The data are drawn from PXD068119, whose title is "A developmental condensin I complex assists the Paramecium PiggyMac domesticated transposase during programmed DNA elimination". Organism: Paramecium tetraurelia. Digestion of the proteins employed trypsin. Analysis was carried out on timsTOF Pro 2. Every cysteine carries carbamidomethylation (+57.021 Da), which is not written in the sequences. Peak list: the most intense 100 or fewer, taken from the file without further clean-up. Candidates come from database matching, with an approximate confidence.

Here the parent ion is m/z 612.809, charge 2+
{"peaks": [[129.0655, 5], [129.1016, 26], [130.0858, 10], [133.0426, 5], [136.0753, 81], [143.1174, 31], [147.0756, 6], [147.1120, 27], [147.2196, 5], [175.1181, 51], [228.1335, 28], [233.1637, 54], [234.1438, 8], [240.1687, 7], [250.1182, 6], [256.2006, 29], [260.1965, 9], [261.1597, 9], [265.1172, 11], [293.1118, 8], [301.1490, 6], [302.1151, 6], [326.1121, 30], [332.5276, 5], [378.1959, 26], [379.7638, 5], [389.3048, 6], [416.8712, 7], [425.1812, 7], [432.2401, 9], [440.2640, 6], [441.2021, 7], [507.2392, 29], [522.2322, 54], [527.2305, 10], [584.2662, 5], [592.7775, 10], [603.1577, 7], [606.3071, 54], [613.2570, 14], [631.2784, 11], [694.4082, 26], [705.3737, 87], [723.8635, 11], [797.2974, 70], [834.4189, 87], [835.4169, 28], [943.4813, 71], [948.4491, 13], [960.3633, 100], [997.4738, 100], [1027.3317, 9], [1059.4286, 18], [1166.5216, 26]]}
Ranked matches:
1. GGIYEVVEGSSK (confident, 99%)
Modifications: none
Chemical formula: C53H85N13O20
Explained intensity: 44%
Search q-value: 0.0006
Protein match: Peptidase C1A papain C-terminal domain-containing protein (GSPATT00009658001, A0CRC6)
Location: 281-292
Organism: Paramecium tetraurelia
Fragment assignments:
  147.1120 y1+
  234.1438 y2+
  378.1959 y4+
  507.2392 y5+
  606.3071 y6+
  705.3737 y7+
  834.4189 y8+
  997.4738 y9+
  228.1335 b3+
  129.1016 y1-H2O+
  130.0858 y1-NH3+
  265.1172 int(YE-CO)
  293.1118 int(YE)
  136.0753 imm(Y)
  835.4169 y8+ isotope